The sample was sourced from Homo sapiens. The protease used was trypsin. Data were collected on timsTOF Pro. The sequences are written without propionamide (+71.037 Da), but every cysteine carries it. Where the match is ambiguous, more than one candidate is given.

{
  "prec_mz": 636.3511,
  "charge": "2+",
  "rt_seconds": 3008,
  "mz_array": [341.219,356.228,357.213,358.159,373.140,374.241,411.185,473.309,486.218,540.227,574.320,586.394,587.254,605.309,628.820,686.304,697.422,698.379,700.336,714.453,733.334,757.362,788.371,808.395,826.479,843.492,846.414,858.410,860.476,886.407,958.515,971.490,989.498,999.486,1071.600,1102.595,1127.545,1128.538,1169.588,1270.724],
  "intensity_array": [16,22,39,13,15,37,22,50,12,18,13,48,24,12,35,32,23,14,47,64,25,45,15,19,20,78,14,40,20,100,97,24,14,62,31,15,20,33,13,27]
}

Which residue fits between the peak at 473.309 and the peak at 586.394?
The spacing comes out at 113.085. That corresponds to leucine or isoleucine (L/I), residue mass 113.084.

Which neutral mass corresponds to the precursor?
Result 1270.688 Da; calc: (m/z − 1.00728) × 2.

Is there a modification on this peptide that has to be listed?
No, there is none to report.

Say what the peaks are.
QLV internal 341.219
y_3-H2O 356.228
y_3-NH3 357.213
LDE internal 358.159
y_3 374.241
b_4-H2O 411.185
y_4 473.309
LDEQ internal 486.218
b_5-H2O 540.227
y_5 586.394
b_6 686.304
y_6-NH3 697.422
y_6 714.453
y_7-NH3 826.479
y_7 843.492
y_8 958.515
y_9 1071.600

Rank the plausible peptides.
EALDEQLVQVK
How sure: 99%